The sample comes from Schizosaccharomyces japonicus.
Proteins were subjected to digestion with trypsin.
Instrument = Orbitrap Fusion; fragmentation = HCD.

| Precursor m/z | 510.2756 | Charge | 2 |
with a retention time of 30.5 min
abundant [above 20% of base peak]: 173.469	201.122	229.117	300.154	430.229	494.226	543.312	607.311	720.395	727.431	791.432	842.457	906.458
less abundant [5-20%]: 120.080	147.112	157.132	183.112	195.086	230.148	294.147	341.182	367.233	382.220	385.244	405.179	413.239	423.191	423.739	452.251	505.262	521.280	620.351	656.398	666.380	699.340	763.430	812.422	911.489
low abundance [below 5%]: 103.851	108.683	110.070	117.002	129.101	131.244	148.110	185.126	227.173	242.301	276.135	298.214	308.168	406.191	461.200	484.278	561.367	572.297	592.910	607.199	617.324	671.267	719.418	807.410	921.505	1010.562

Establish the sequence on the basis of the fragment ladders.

Neutral precursor mass: 1018.537 Da, from m/z 510.2756 at charge 2+.

y-ion series, C-terminus onward, starting at 19.018 (water plus a proton):
y1 147.112: +128.094 = K
y2 294.147: +147.035 = M(+15.99)
y3 423.191: +129.044 = E
y4 494.226: +71.035 = A
y5 607.311: +113.085 = L/I
y6 720.395: +113.084 = L/I
y7 791.432: +71.037 = A
y8 906.458: +115.026 = D
Mass difference, last y ion to MH+: 113.09 = L/I

With a proton (1.007) as the starting point, the b ladder from the N-terminus reads:
b2 229.117: +228.110 = a gap that may be D + L/I, or E + V, or M + P (this step gives no order)
b3 300.154: +71.037 = A
b4 413.239: +113.085 = L/I

Peptide: LDALLAEM[Oxidation]K | calculated mass: 1018.537 Da. Caveat: nothing in these steps tells L from I.

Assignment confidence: 0.99
Peak annotations: 129.101 y1-H2O+, 147.112 y1+, 157.132 int(AL-CO), 185.126 int(AL), 201.122 a2+, 227.173 int(LL), 229.117 b2+, 230.148 y2-CH4SO+, 276.135 y2-H2O+, 294.147 y2+, 298.214 int(ALL), 300.154 b3+, 385.244 a4+, 405.179 y3-H2O+, 413.239 b4+, 423.191 y3+, 430.229 y4-CH4SO+, 494.226 y4+, 543.312 y5-CH4SO+, 607.311 y5+, 656.398 y6-CH4SO+, 720.395 y6+, 727.431 y7-CH4SO+, 791.432 y7+, 842.457 y8-CH4SO+, 906.458 y8+
Probably co-isolated: GHINVVVIGHVDSGK [z=3] - 195.086 b2+, 406.191 y4+, 505.262 y5+, 521.280 b5+, 620.351 b6+, 699.340 y7+, 719.418 b7+, 812.422 y8+, 911.489 y9+, 1010.562 y10+